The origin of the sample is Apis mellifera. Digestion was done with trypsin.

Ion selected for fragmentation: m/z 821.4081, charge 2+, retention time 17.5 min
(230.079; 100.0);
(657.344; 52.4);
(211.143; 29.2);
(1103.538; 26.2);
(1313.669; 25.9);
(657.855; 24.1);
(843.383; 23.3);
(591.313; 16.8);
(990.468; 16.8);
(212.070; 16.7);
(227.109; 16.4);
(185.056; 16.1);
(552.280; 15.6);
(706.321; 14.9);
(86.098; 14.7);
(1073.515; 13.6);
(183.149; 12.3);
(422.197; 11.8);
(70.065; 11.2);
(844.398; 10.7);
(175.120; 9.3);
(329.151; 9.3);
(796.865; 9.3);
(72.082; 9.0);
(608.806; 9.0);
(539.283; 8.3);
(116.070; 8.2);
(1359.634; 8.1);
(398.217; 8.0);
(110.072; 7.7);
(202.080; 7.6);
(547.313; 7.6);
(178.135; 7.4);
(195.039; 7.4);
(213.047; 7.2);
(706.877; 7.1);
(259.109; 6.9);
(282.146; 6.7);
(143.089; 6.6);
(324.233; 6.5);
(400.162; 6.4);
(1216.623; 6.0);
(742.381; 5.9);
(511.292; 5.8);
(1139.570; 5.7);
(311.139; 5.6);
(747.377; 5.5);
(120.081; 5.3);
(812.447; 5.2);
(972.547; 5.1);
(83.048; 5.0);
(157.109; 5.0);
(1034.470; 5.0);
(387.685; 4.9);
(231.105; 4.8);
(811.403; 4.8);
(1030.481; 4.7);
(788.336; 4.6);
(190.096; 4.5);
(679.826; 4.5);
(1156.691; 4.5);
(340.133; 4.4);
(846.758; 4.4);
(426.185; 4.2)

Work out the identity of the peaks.
175.120 is y1 | 591.313 is y5 | 706.321 is y6 | 843.383 is y7 | 422.197 is y7^2 | 990.468 is y8 | 1103.538 is y9 | 552.280 is y9^2 | 1216.623 is y10 | 608.806 is y10^2 | 1313.669 is y11 | 657.344 is y11^2 | 706.877 is y12^2 | 230.079 is b2 | 329.151 is b3 | 426.185 is b4 | 539.283 is b5 | 157.109 is y1-H2O | 212.070 is b2-H2O | 213.047 is b2-NH3 | 311.139 is b3-H2O | 1034.470 is b9-NH3 | 202.080 is a2 | 511.292 is a5 | 183.149 is internal-PI-CO | 211.143 is internal-PI | 398.217 is internal-IFH | 400.162 is internal-FHD | 70.065 is immonium P | 72.082 is immonium V | 86.098 is immonium L/I | 110.072 is immonium H | 120.081 is immonium F | 657.855 is y11^2 M+1 | 844.398 is y7 M+1

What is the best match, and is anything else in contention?
DNVPIIFHDSTIDR
ID confidence: 99%

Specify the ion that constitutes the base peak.
The signal at m/z 230.079 corresponds to b2, namely the first 2 residues (DN), charge 1+.